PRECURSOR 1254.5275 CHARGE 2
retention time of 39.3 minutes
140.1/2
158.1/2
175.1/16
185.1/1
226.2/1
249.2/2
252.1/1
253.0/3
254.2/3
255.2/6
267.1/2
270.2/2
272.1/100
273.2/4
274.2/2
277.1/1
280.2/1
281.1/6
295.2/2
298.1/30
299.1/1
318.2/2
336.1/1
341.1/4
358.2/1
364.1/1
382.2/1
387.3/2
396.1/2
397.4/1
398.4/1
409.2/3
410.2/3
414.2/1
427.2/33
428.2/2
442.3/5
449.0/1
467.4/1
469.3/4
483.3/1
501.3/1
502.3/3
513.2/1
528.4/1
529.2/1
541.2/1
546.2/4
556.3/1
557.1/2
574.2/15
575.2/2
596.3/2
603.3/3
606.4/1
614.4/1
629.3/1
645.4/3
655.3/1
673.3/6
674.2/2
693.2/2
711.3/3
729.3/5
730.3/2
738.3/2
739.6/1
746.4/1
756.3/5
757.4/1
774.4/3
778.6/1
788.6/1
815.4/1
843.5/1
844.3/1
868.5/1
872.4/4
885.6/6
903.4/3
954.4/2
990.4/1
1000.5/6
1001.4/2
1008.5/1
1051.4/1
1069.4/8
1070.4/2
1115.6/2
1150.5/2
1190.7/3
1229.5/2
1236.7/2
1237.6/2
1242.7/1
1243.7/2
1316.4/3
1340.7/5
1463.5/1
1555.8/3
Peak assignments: 175.1 -> y1; 255.2 -> y2-NH3; 270.2 -> a2; 272.1 -> y2; 281.1 -> b2-NH3; 298.1 -> b2; 409.2 -> b3-H2O; 427.2 -> b3; 428.2 -> b3 iso1; 502.3 -> y4; 546.2 -> a4; 557.1 -> b4-NH3; 574.2 -> b4; 575.2 -> b4 iso1; 603.3 -> y5; 645.4 -> a5; 673.3 -> b5; 674.2 -> b5 iso1; 756.3 -> b6-H2O; 757.4 -> b6-H2O iso1; 774.4 -> b6; 872.4 -> y8; 903.4 -> b7-H2O; 1000.5 -> y9; 1001.4 -> y9 iso1; 1340.7 -> y13
Proposed sequence: C[+57.0215]HEFVTFSC[+57.0215]PGADKGPDTDDPR
Est. probability: 99%
Alternative assignments: none
Modifications: carbamidomethylation on C1 and carbamidomethylation on C9 | Precursor error: -3.1 ppm | Share of listed intensity explained: 65% | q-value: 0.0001 | Precursor neutral mass: 2507.040 Da

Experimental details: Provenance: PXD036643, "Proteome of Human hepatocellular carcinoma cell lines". The sample is from Homo sapiens. Sample details: run type: fraction series; strain: HCCLM3; material: cultured cells; health: hepatocellular carcinoma; medium: DMEM with 10% fetal bovine serum; extract: whole-cell lysate tryptic peptides, high-pH reversed-phase fractionated; fraction: 3. For digestion, trypsin was used. Note that the data were acquired on Q Exactive HF with HCD fragmentation. MS2 resolution: low (0.5 m/z tolerance).